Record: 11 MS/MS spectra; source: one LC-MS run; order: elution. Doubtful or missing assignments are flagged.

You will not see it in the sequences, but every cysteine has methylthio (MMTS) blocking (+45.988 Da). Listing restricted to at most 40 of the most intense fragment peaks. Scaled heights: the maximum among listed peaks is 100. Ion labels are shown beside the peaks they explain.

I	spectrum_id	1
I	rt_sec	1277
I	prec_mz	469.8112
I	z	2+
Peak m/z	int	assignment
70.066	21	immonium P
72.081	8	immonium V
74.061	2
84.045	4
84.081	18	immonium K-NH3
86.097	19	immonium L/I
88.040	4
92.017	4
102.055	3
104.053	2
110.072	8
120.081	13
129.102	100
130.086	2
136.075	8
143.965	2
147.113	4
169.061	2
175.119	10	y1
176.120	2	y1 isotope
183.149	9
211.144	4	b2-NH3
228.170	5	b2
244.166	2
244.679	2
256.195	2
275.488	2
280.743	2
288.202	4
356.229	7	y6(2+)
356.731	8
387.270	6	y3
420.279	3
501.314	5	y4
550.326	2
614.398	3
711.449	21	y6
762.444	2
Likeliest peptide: KVIPNLVR
ID confidence: low, 50%
Measured neutral mass: 937.608 Da

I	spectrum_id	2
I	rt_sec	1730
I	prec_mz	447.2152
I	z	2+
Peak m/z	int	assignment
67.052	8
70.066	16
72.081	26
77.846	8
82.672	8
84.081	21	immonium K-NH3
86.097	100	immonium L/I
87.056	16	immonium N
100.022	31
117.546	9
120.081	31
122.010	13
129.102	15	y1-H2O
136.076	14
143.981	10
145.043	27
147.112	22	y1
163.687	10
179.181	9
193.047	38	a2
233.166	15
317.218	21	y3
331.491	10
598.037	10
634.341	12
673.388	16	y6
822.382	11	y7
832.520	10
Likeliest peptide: ACNELGIK
ID confidence: moderate, 80%
Measured neutral mass: 892.416 Da

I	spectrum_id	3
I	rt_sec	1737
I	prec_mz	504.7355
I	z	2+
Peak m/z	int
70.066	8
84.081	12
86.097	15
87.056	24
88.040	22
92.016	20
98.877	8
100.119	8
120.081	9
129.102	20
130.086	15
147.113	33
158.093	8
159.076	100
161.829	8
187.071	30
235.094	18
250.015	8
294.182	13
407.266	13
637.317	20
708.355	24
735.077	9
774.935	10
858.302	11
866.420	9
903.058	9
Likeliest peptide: unknown
Measured neutral mass: 1007.456 Da

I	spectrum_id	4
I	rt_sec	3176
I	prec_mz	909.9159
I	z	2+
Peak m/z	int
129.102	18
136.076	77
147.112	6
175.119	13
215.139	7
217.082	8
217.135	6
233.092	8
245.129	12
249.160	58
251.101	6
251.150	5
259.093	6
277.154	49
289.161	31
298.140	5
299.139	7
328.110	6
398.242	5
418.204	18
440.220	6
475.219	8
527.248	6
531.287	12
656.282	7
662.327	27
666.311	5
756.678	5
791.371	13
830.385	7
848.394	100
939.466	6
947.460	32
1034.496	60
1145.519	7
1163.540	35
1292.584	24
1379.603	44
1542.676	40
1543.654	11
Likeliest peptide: unidentified
Measured neutral mass: 1817.817 Da

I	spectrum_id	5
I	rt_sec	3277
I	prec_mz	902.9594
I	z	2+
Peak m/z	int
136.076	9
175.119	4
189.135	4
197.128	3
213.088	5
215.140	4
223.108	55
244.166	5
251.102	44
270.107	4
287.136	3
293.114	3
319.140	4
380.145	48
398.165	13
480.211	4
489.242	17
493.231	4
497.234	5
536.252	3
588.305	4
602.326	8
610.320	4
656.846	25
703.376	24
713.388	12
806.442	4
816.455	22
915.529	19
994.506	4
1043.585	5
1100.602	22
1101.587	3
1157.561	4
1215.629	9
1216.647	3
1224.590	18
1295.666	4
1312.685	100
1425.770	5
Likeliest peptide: not identified
Measured neutral mass: 1803.904 Da

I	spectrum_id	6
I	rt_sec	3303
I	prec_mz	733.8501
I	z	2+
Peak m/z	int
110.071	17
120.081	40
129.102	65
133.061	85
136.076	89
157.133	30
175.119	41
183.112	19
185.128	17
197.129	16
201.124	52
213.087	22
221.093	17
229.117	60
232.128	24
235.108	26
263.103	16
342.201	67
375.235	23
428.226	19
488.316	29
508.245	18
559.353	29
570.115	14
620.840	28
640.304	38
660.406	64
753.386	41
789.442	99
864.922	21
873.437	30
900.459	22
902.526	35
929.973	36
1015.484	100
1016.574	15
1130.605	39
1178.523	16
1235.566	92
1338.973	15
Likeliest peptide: no peptide assigned
Measured neutral mass: 1465.686 Da

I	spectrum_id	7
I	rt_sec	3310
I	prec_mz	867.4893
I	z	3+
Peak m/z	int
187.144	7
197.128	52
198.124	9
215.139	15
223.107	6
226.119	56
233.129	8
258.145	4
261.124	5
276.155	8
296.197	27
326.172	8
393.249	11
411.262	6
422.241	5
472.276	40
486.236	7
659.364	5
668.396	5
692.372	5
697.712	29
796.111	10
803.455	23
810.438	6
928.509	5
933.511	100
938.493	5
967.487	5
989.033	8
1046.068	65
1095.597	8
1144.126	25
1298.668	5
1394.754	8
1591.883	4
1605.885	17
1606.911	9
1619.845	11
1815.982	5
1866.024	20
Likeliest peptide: no peptide assigned
Measured neutral mass: 2599.446 Da

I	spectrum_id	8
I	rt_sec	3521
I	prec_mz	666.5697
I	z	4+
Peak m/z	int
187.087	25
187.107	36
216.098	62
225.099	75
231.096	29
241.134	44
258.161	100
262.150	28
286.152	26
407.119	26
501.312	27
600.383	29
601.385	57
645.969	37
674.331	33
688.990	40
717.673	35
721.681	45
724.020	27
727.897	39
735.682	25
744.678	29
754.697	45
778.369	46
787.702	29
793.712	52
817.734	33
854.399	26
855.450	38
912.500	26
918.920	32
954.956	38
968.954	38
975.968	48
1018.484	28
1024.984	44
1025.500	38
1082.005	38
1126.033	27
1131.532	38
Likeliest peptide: unidentified
Measured neutral mass: 2662.250 Da

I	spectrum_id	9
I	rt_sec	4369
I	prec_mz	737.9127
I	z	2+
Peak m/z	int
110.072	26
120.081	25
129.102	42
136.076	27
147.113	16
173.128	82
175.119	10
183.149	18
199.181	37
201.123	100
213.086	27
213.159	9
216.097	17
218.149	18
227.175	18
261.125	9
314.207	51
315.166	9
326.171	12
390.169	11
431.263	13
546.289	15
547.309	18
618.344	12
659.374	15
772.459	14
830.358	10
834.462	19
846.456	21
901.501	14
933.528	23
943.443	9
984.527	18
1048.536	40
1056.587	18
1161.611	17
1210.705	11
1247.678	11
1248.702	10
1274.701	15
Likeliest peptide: no peptide assigned
Measured neutral mass: 1473.811 Da

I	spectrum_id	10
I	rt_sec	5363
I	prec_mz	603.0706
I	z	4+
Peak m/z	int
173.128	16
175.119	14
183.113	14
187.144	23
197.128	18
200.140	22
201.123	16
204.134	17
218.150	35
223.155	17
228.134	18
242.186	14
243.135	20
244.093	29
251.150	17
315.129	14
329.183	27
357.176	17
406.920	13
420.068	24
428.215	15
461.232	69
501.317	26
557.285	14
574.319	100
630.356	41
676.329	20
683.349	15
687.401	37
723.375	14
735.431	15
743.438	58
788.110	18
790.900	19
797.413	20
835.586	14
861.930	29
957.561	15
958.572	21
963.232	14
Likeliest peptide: unassigned
Measured neutral mass: 2408.253 Da

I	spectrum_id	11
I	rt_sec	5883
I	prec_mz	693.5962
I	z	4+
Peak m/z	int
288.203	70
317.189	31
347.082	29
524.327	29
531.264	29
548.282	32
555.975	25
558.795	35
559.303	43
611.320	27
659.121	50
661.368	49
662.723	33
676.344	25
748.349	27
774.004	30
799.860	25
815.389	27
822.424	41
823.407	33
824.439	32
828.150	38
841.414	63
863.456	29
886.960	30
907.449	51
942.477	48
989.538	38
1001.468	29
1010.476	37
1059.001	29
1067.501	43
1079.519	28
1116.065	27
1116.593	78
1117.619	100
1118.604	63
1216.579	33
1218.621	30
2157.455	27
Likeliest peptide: unassigned
Measured neutral mass: 2770.356 Da

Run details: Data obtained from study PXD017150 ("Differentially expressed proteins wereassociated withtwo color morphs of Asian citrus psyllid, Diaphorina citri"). In terms of species, the sample is from Diaphorina citri. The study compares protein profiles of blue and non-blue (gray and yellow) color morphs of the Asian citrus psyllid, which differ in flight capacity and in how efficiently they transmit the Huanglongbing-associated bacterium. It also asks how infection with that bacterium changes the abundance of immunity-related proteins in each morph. Whole psyllids cryoground, TCA/acetone precipitation, urea/TEAB resuspension, DTT reduction, MMTS alkylation, trypsin digestion, MCX SPE cleanup; LC-MS/MS on a Q Exactive. Digest: trypsin. The measurements were made on Q Exactive.